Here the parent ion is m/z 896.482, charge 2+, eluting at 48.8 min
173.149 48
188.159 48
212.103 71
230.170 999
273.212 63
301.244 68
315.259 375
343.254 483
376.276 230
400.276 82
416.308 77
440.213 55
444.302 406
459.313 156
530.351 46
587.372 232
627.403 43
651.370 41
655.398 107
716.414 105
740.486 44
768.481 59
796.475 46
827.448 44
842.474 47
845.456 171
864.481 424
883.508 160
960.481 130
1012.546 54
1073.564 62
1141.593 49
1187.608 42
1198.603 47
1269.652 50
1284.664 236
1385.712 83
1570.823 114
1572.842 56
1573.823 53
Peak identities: 230.170 is intact tag, 315.259 is a1, 343.254 is b1, 376.276 is y1, 416.308 is a2, 440.213 is internal PNID, 444.302 is b2, 459.313 is y2-CH4SO, 530.351 is y3-CH4SO, 587.372 is y4-CH4SO, 627.403 is a4, 651.370 is y4, 655.398 is b4, 716.414 is y5-CH4SO, 740.486 is a5, 768.481 is b5, 845.456 is y6-CH4SO, 864.481 is prec-CH4SO^2, 883.508 is b6, 960.481 is y7-CH4SO, 1012.546 is b7, 1073.564 is y8-CH4SO, 1141.593 is b8, 1187.608 is y9-CH4SO, 1269.652 is b10, 1284.664 is y10-CH4SO, 1385.712 is y11-CH4SO
Possible sequences: {"(+229.16)-ITPNIDEEGAM(+15.99)K(+229.16)": "99%"}
Modified residues: a TMT 6/10/11-plex tag on the N-terminus, oxidation on M11 and a TMT 6/10/11-plex tag on K12 | Monoisotopic mass: 1790.9490 Da | Matched intensity: 86% | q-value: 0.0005

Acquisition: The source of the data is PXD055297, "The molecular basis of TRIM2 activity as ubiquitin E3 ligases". The study covers Homo sapiens and Mus musculus. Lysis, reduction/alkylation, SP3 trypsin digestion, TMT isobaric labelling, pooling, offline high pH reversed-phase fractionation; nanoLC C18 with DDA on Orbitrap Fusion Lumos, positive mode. The sample: method: TMT isobaric labelling, high pH reversed-phase fractionation, nanoLC-MS/MS DDA; fraction: fraction 10. The proteins were cleaved with trypsin. The spectra were recorded with HCD fragmentation.